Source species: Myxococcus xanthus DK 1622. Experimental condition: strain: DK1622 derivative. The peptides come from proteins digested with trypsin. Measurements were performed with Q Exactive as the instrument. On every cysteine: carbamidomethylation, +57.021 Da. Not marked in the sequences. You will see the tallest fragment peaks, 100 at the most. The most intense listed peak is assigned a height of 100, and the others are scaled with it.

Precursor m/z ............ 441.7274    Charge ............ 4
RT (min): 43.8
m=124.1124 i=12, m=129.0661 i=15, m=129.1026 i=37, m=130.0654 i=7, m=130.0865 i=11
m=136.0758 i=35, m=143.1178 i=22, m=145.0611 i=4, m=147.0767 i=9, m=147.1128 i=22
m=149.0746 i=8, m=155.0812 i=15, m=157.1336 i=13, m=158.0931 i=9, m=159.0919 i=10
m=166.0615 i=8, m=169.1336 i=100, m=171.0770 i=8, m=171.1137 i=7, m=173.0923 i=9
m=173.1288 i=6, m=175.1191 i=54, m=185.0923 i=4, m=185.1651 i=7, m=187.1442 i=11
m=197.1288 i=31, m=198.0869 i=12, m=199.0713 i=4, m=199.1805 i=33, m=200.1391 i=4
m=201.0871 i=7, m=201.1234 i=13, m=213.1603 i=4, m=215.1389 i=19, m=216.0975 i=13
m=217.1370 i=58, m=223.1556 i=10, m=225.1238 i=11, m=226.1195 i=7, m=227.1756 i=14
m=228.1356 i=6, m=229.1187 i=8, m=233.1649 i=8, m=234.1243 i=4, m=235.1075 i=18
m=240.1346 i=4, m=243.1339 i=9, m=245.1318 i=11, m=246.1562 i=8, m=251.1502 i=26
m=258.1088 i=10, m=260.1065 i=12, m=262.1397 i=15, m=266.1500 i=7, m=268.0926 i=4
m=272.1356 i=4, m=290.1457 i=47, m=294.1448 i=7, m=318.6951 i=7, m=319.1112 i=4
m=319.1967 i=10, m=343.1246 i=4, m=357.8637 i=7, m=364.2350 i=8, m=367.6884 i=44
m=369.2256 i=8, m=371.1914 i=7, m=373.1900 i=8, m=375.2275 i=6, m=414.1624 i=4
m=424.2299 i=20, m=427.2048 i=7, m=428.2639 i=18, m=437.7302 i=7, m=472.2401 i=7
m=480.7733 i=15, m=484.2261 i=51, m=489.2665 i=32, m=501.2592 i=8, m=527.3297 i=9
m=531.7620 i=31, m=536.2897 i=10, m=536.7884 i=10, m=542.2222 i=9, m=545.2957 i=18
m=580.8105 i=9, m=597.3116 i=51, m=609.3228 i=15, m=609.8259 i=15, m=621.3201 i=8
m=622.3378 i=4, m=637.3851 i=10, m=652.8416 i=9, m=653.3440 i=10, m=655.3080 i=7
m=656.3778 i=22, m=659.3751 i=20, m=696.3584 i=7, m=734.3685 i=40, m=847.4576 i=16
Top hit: LMQSSGAEIIHLGHN[+0.9840]R, confident
Calculated monoisotopic mass: 1762.8785 Da
Precursor mass error: +1.2 ppm
Share of listed intensity explained: 39%
Backbone bonds with an ion: 14 of 15
Labelled peaks: 217.1370: a(2), 175.1191: y(1), 597.3116: y(5), 484.2261: y(4), 290.1457: y(2), 367.6884: y(6) 2+, 734.3685: y(6), 424.2299: y(7) 2+, 545.2957: y(9) 2+, 847.4576: y(7), 480.7733: y(8) 2+, 609.8259: y(11) 2+ iso1, 609.3228: y(11) 2+, 216.0975: int SGA, 198.0869: int SGA-H2O, 245.1318: b(2), 653.3440: y(12) 2+ iso1, 536.7884: y(9)-H2O 2+ iso1, 258.1088: int GAE, 536.2897: y(9)-H2O 2+, 580.8105: y(10) 2+, 158.0931: y(1)-NH3, 652.8416: y(12) 2+, 364.2350: int IIH, 373.1900: b(3), 696.3584: y(13) 2+, 371.1914: int GAEI, 427.2048: y(3), 272.1356: y(2)-H2O